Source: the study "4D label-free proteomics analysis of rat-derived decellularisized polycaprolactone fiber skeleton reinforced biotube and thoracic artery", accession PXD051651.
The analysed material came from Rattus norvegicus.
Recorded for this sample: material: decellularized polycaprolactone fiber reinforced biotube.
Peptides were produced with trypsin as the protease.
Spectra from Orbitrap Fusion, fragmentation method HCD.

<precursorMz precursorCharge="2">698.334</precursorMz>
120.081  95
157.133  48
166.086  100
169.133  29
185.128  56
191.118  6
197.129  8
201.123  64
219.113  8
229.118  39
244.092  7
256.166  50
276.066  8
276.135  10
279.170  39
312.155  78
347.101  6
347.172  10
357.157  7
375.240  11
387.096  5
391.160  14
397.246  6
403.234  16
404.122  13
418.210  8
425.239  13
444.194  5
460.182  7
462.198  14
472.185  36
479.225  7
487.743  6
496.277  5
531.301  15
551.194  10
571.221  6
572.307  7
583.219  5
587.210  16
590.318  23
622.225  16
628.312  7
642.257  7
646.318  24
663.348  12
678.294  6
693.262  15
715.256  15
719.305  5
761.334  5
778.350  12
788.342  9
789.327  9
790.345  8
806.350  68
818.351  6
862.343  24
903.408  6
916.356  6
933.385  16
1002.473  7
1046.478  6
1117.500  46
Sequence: AIAFQDC(cam)PVDLF, 99%
Modifications: carbamidomethylation on C7
Molecular formula: C64H94N14O19S
Theoretical neutral mass: 1394.6540 Da
Source protein: Collagen alpha-1(VI) chain (Col6a1, D3ZUL3)
Organism: Rattus norvegicus
Neutral mass: 1394.653 Da
Stretches of unproven order: A1-I2, Q5-D6
Assigned peaks: y1 166.086; y2 279.170; y5 590.318; b2 185.128; b3 256.166; b4 403.234; b6 646.318; b7 806.350; b8 903.408; b9 1002.473; b10 1117.500; y5-H2O 572.307; b6-H2O 628.312; b7-H2O 788.342; b7-NH3 789.327; a2 157.133; a4 375.240; a7 778.350; internal PV-CO 169.133; internal AF-CO 191.118; internal PV 197.129; internal DL-CO 201.123; internal AF 219.113; internal DL 229.118; internal QD 244.092; internal DC(cam) 276.066; internal FQ 276.135; internal PVD 312.155; internal AFQ 347.172; internal C(cam)PV 357.157; internal FQD 391.160; internal QDC(cam) 404.122; internal PVDL 425.239; internal AFQD 462.198; internal DC(cam)PV 472.185; internal FQDC(cam) 551.194; Imm-F 120.081